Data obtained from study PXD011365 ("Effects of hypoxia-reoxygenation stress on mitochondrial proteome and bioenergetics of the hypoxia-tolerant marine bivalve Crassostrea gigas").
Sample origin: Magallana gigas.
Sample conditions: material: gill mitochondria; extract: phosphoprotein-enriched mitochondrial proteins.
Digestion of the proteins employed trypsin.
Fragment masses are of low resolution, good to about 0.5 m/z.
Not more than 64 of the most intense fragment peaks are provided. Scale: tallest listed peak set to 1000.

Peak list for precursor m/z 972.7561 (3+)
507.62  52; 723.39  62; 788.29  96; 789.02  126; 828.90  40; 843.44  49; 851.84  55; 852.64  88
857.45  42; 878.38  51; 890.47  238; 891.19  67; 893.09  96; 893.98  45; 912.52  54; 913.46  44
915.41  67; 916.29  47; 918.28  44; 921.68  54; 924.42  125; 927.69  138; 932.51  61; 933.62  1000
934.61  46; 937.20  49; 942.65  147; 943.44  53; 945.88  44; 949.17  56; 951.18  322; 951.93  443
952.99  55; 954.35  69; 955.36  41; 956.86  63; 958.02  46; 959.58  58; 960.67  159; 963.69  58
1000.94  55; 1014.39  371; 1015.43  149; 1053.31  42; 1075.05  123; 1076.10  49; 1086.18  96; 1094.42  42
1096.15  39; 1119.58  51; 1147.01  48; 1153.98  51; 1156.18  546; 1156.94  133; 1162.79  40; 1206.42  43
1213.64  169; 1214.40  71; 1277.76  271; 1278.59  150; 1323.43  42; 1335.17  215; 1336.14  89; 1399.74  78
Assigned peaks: 951.18 -> y15²⁺ | 1014.39 -> b9 | 788.29 -> b14²⁺ | 932.51 -> b16²⁺ +QC[Carbamidomethyl] | 1156.18 -> b19²⁺ +HFY | 1213.64 -> b20²⁺ +D | 1277.76 -> b21²⁺ +Q | 1335.17 -> b22²⁺ +D | 890.47 -> b22³⁺ | 1399.74 -> b23²⁺ +E | 933.62 -> b23³⁺ | 942.65 -> y15-H2O²⁺ | 852.64 -> b15²⁺ or y13²⁺ | 1015.43 -> b9 13C
Suggested sequence: KHDNSEGFVPTSYIQC[Carbamidomethyl]HFYDQDEV isolated at M+1 [likely, 75%]; or KHDNSEGFVPTSYIQC[Carbamidomethyl]HFYDQ[Deamidated]DEV [long shot, 10%]
Measured neutral mass: 2915.246 Da (M+1 peak)